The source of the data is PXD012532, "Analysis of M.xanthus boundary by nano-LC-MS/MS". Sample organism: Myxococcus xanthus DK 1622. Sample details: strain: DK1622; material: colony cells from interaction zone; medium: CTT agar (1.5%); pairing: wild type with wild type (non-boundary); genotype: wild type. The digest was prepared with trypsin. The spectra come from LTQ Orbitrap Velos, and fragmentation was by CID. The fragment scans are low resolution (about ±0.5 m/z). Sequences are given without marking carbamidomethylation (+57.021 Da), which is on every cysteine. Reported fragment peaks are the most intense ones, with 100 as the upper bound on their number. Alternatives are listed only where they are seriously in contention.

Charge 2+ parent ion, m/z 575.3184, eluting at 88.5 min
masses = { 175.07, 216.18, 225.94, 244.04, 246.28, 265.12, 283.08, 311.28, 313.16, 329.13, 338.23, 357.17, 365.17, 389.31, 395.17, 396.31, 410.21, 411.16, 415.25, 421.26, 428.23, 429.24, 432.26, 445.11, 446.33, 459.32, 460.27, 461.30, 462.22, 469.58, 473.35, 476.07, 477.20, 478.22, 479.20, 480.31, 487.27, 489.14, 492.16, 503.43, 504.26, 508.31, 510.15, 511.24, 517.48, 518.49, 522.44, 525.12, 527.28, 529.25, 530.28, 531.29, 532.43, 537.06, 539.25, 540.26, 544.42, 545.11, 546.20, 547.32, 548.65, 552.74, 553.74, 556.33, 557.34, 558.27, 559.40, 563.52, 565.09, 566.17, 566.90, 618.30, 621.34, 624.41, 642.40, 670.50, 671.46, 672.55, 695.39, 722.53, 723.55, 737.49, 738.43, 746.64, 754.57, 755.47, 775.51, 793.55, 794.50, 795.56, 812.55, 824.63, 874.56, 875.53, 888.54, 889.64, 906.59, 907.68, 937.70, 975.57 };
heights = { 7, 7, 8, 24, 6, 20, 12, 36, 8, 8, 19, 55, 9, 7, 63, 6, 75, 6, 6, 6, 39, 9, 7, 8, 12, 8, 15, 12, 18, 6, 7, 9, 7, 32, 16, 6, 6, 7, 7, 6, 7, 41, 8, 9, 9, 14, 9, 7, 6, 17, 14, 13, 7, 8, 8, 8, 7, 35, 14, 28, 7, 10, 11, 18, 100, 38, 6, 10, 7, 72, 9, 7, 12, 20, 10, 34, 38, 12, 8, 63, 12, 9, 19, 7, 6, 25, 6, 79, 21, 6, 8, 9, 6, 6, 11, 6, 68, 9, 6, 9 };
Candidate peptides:
  NELATLLGYR | high, 99%
Chemical formula: C51H84N14O16
Calculated monoisotopic mass: 1148.6190 Da
Precursor mass error: +2.8 ppm
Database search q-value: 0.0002
Source protein: Peptidase, M3 (Thimet oligopeptidase) family (MXAN_5836, Q1D050)
Observed mass: 1148.622 Da
Order taken from the database: none
Matched peaks:
175.07 → y1
338.23 → y2
395.17 → y3
508.31 → y4
621.34 → y5
311.28 → y5 2+
722.53 → y6
793.55 → y7
906.59 → y8
518.49 → y9 2+
244.04 → b2
357.17 → b3
428.23 → b4
529.25 → b5
642.40 → b6
755.47 → b7
812.55 → b8
975.57 → b9
775.51 → y7-H2O
888.54 → y8-H2O
410.21 → b4-H2O
511.24 → b5-H2O
624.41 → b6-H2O
737.49 → b7-H2O
738.43 → b7-NH3
216.18 → a2
329.13 → a3
566.17 → p-H2O 2+
396.31 → y3 13C
429.24 → b4 13C
723.55 → y6 13C
907.68 → y8 13C